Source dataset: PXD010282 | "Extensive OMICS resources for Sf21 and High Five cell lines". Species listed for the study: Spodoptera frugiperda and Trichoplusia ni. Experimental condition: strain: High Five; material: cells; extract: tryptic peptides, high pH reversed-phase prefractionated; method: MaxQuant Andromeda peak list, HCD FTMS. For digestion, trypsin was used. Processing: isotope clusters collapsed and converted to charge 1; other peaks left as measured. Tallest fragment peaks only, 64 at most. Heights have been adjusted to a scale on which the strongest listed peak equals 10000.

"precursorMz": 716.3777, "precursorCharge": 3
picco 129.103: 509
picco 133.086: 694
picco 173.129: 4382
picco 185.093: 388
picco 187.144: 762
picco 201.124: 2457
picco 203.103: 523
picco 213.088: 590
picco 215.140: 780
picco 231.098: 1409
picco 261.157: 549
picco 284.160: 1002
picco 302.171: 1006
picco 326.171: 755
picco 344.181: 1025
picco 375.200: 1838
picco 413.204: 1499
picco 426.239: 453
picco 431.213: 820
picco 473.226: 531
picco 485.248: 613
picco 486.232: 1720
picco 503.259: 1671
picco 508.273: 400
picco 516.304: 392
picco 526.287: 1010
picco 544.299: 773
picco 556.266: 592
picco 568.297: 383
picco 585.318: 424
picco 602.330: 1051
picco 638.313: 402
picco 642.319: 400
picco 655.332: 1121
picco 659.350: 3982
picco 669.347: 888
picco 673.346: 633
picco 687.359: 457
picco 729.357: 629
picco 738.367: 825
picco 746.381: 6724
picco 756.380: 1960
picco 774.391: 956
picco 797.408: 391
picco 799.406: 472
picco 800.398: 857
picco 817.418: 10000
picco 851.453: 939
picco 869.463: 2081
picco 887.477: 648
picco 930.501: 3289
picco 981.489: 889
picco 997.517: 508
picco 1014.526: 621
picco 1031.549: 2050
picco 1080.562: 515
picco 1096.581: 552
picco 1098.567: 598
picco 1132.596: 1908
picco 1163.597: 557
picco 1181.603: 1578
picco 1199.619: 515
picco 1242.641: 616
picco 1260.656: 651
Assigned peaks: 261.157: y(2) | 375.200: y(3) | 503.259: y(4) | 602.330: y(5) | 659.350: y(6) | 746.381: y(7) | 817.418: y(8) | 930.501: y(9) | 1031.549: y(10) | 1132.596: y(11) | 1260.656: y(12) | 201.124: b(2) | 302.171: b(3) | 431.213: b(4) | 544.299: b(5) | 673.346: b(6) | 774.391: b(7) | 887.477: b(8) | 129.103: y(1)-H2O | 485.248: y(4)-H2O | 486.232: y(4)-NH3 | 642.319: y(6)-NH3 | 729.357: y(7)-NH3 | 799.406: y(8)-H2O | 800.398: y(8)-NH3 | 1014.526: y(10)-NH3 | 1242.641: y(12)-H2O | 284.160: b(3)-H2O | 413.204: b(4)-H2O | 526.287: b(5)-H2O | 655.332: b(6)-H2O | 756.380: b(7)-H2O | 869.463: b(8)-H2O | 997.517: b(9)-H2O | 1098.567: b(10)-H2O | 1199.619: b(11)-H2O | 173.129: a(2) | 516.304: a(5) | 185.093: int. TT-H2O | 187.144: int. LT-CO | 203.103: int. TT | 213.088: int. TE-H2O | 215.140: int. LT | 231.098: int. TE | 326.171: int. LTE-H2O | 344.181: int. LTE | 473.226: int. TELE
Sequence: SLTELETLQTTIASGVQNNK
Confidence: 0.99
Explained intensity: 86%
Bond coverage: 17 of 19
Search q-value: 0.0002
Measured neutral mass: 2146.111 Da